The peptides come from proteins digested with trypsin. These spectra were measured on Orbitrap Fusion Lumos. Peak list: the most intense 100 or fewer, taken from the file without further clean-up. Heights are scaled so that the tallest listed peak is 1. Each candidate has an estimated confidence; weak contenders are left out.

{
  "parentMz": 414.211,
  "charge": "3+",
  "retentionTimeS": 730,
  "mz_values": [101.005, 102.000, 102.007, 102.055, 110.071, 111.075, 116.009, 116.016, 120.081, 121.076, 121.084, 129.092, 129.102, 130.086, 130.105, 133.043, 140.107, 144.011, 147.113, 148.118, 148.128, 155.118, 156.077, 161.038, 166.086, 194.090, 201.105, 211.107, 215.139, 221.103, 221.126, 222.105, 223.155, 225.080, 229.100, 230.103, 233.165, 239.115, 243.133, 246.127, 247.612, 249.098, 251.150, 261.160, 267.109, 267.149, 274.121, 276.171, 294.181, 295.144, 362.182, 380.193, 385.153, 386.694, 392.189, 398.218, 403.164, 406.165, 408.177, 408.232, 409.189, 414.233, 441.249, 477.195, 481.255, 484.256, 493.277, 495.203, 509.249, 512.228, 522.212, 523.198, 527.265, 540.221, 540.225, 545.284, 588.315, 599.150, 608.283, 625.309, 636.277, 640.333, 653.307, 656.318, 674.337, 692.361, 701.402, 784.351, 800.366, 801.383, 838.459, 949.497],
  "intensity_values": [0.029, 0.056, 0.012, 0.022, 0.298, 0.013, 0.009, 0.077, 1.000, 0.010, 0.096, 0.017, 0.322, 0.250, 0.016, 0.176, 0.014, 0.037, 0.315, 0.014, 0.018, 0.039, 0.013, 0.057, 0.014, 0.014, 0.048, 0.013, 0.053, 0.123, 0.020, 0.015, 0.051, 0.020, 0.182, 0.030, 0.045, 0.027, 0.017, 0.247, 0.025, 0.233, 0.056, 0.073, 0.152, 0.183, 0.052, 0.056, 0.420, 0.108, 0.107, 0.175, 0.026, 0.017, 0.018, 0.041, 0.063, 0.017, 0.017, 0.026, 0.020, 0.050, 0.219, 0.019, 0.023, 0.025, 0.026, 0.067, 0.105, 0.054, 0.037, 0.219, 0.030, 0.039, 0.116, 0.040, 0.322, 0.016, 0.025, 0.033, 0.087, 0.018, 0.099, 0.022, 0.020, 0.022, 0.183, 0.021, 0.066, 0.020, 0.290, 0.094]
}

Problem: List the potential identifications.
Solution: C(+57.02)LEHLFFFK
P(correct): 99%

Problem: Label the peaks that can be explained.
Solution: immonium E at 102.055, immonium H at 110.071, immonium H M+1 at 111.075, immonium F at 120.081, immonium F M+1 at 121.084, y1-H2O at 129.102, y1-NH3 at 130.086, y1-H2O M+1 at 130.105, a1 at 133.043, y1 at 147.113, internal LE-CO at 215.139, y3 2+ at 221.126, internal HL-CO at 223.155, internal LF-CO at 233.165, internal EH-CO at 239.115, internal LE at 243.133, a2 at 246.127, internal EH-H2O at 249.098, internal HL at 251.150, internal LF at 261.160, internal EH at 267.109, internal FF-CO at 267.149, b2 at 274.121, y2-H2O at 276.171, y2 at 294.181, internal FF at 295.144, internal LEH-H2O at 362.182, internal LEH at 380.193, b3-H2O at 385.153, internal HLF at 398.218, b3 at 403.164, y3 at 441.249, y7 2+ at 484.256, internal LEHL at 493.277, a4 at 512.228, b4-H2O at 522.212, b4 at 540.225, internal HLFF at 545.284, y4 at 588.315, a5 at 625.309, b5 at 653.307, y5 at 701.402, b6 at 800.366, y6 at 838.459, y7-H2O at 949.497

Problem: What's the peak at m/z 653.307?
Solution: Ion b5 is the peak at m/z 653.307: the first 5 residues (CLEHL), charge 1+.

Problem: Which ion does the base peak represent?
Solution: The ion immonium F gives the peak at m/z 120.081; it corresponds to the immonium ion of phenylalanine.

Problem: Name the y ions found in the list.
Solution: y1, y2, y3, y4, y5, y6 and y7.